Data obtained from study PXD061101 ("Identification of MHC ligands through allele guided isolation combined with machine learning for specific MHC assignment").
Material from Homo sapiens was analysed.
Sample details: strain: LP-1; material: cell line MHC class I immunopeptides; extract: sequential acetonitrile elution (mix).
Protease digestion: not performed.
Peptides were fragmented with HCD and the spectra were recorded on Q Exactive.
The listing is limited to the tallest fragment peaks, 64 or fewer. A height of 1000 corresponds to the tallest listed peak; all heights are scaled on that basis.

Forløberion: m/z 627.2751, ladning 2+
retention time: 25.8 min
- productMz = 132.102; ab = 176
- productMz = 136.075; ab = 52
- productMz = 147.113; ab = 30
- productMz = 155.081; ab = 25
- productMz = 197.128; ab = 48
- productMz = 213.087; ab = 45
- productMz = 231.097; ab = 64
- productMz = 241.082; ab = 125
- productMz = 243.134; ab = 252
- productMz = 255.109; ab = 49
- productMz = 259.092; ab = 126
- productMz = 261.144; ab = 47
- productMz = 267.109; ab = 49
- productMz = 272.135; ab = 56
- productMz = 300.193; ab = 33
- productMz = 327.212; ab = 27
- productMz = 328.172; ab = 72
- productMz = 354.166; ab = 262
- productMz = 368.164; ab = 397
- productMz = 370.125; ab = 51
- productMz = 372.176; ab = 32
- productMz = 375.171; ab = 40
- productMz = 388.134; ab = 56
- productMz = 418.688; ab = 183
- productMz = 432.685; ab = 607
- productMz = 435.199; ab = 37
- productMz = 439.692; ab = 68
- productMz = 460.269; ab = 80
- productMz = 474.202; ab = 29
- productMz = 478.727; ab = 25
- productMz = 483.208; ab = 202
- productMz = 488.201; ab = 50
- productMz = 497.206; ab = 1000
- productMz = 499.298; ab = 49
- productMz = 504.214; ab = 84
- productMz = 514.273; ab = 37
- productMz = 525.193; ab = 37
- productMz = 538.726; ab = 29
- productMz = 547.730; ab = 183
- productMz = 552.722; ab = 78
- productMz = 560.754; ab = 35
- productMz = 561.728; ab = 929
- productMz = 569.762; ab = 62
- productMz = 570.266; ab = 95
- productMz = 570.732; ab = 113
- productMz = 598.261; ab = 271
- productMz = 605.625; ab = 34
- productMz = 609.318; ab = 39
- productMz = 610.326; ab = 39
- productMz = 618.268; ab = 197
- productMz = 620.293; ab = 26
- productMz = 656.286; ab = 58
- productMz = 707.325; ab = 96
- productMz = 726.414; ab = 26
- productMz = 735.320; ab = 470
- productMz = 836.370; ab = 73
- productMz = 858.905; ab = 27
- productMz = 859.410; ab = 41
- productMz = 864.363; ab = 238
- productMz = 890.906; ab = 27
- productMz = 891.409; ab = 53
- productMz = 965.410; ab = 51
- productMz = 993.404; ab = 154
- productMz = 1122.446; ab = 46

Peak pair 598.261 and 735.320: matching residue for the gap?
Peak-to-peak difference 137.059; matches histidine (H), residue mass 137.059.

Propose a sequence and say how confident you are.
DRYYHEEEL
Posterior probability: 99%

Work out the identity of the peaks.
  132.10 y1
  136.08 immonium Y
  231.10 int. EE-CO
  241.08 int. EE-H2O
  243.13 y2-H2O
  255.11 b2-NH3
  259.09 int. EE
  261.14 y2
  267.11 int. HE
  272.14 b2
  368.16 b5++
  370.13 int. EEE-H2O
  372.18 y3-H2O
  388.13 int. EEE
  432.69 b6++
  435.20 b3
  488.20 b7-H2O++
  497.21 b7++
  525.19 int. HEEE
  552.72 b8-H2O++
  560.75 y8-H2O++
  561.73 b8++
  569.76 y8++
  570.27 a4
  598.26 b4
  618.27 parent-H2O++
  620.29 int. RYYH
  656.29 y5
  707.33 a5
  735.32 b5
  836.37 a6
  864.36 b6
  965.41 a7
  993.40 b7
  1122.45 b8

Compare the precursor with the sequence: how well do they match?
Using the theoretical m/z of 627.2753, one obtains an error of -0.3 ppm.

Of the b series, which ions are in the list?
b2, b3, b4, b5, b6, b7 and b8.

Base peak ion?
m/z 497.206 is b7++: the first 7 residues (DRYYHEE), charge 2+.

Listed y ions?
y1, y2, y5 and y8.